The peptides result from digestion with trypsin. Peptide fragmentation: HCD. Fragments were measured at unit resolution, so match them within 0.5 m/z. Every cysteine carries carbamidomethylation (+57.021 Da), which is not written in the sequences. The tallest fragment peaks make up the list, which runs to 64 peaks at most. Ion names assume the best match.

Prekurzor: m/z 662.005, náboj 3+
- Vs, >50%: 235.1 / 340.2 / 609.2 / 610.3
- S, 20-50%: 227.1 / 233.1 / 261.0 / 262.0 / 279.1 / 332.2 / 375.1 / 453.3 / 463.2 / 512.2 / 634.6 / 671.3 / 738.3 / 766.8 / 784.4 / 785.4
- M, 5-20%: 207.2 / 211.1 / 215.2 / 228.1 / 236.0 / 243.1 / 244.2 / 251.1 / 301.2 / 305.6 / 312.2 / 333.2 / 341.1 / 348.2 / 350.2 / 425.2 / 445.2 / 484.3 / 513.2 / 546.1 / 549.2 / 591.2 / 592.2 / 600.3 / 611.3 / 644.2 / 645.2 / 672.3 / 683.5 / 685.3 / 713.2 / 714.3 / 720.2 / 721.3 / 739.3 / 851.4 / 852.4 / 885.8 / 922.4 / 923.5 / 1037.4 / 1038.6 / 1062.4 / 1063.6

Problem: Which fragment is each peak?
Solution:
609.2 y5
340.2 b3
227.1 b4^2
766.8 y13^2
784.4 b7
738.3 y6
375.1 y3
262.0 y2
512.2 y4
851.4 y7
1037.4 y9
211.1 b2
922.4 y8
713.2 b6
425.2 a4
1038.6 y9 M+1
739.3 y6 M+1
852.4 y7 M+1
685.3 a6
591.2 y5-H2O
1062.4 b9
513.2 y4 M+1
312.2 a3

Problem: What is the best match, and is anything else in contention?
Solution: LPELPYAYDALEPHIDK (prob. 0.99)

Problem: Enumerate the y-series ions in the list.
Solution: y2, y3, y4, y5, y6, y7, y8, y9 and y13.

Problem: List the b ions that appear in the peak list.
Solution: b2, b3, b4, b6, b7 and b9.

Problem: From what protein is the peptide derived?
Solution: Superoxide dismutase [Mn] (sodA, P54375), residues 5 to 21.